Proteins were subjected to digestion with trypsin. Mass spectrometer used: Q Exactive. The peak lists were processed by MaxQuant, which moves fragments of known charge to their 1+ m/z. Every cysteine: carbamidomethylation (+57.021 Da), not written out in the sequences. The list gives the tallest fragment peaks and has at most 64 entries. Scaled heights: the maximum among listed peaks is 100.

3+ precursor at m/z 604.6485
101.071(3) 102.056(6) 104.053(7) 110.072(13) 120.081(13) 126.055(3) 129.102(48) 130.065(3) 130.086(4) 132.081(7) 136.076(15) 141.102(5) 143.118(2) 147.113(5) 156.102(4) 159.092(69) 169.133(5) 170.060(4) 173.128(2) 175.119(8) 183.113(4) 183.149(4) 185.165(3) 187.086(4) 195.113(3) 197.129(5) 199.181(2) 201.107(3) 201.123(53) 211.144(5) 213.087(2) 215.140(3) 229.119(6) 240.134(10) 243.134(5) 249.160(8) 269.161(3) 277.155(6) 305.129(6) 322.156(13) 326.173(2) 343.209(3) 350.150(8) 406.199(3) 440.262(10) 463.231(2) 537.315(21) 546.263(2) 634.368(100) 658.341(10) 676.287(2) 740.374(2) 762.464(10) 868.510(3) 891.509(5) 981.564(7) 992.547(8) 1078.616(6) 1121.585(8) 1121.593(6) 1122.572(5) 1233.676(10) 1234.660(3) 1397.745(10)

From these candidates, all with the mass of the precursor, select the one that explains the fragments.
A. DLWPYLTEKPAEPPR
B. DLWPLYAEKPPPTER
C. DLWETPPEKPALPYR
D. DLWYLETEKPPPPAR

Answer: D

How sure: very high, 99%
Interpreted peaks: 175.119 y1; 343.209 y3; 440.262 y4; 537.315 y5; 269.161 y5++; 634.368 y6; 762.464 y7; 891.509 y8; 992.547 y9; 1121.593 y10; 1397.745 y12; 229.119 b2; 201.123 a2; 195.113 int. PP; 215.140 int. LE-CO; 243.134 int. LE; 249.160 int. YL-CO; 277.155 int. YL; 322.156 int. WY-CO; 350.150 int. WY; 406.199 int. YLE; 463.231 int. LWY; 102.056 immonium E; 136.076 immonium Y; 159.092 immonium W